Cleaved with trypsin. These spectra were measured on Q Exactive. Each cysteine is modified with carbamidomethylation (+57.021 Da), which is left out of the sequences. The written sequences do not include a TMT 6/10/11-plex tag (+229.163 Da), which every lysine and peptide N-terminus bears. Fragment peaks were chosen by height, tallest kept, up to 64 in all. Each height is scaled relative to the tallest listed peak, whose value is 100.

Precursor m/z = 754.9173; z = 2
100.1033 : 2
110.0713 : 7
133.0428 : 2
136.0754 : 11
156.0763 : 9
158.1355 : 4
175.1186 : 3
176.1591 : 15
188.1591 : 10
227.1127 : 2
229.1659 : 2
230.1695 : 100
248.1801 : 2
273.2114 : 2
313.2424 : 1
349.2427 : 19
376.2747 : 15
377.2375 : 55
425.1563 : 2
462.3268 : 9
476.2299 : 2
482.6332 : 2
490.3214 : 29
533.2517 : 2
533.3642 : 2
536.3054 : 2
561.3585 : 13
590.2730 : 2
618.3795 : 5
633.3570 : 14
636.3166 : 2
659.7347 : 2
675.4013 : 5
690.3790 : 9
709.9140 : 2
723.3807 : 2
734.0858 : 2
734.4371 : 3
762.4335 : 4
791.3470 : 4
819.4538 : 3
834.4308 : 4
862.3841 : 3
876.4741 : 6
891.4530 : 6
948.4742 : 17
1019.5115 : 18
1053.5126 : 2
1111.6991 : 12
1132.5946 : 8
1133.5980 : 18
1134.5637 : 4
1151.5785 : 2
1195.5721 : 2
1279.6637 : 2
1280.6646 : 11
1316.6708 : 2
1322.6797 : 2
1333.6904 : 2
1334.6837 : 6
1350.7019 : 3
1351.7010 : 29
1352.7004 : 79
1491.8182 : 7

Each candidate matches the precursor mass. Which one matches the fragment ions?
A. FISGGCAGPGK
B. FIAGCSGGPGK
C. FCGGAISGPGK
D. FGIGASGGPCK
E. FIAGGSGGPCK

(E)

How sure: confident
Ions assigned: y1 = 376.2747, y2 = 536.3054, y3 = 633.3570, y4 = 690.3790, y6 = 834.4308, y7 = 891.4530, y8 = 948.4742, y9 = 1019.5115, y10 = 1132.5946, b1 = 377.2375, b2 = 490.3214, b3 = 561.3585, b4 = 618.3795, b5 = 675.4013, b6 = 762.4335, b7 = 819.4538, b8 = 876.4741, a1 = 349.2427, a2 = 462.3268, a3 = 533.3642, a6 = 734.4371, immonium C(cam) = 133.0428, whole tag = 230.1695